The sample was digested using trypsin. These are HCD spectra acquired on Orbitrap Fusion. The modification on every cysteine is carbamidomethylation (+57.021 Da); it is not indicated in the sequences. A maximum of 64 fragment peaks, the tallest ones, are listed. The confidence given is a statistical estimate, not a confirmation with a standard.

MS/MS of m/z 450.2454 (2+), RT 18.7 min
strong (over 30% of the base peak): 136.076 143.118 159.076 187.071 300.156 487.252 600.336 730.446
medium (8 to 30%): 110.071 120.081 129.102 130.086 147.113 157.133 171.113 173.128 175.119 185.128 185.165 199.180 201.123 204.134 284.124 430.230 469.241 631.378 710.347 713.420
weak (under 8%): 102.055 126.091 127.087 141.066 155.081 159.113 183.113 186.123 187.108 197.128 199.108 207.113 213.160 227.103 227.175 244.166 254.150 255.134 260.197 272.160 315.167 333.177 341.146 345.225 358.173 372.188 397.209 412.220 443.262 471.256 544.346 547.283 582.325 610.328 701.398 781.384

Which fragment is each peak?
147.113 is y_1 +K, 204.134 is y_2 +G, 333.177 is y_3 +E, 430.230 is y_4 +P, 487.252 is y_5 +G, 600.336 is y_6 +L, 713.420 is y_7 +L, 187.071 is b_2 +DA, 300.156 is b_3 +L, 129.102 is y_1-H2O, 130.086 is y_1-NH3, 186.123 is y_2-H2O, 187.108 is y_2-NH3, 315.167 is y_3-H2O, 412.220 is y_4-H2O, 469.241 is y_5-H2O, 582.325 is y_6-H2O, 159.076 is a_2, 272.160 is a_3, 127.087 is int(GP-CO), 143.118 is int(LG-CO), 155.081 is int(GP), 157.133 is int(AL-CO), 171.113 is int(LG), 185.128 is int(AL), 199.108 is int(PE-CO), 199.180 is int(LL-CO), 227.103 is int(PE), 227.175 is int(LL), 284.124 is int(GPE), 341.146 is int(GPEG), 397.209 is int(LGPE), 102.055 is immonium E

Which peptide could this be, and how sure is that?
1. DALLGPEGK, 99%

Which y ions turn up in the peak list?
y1, y2, y3, y4, y5, y6 and y7.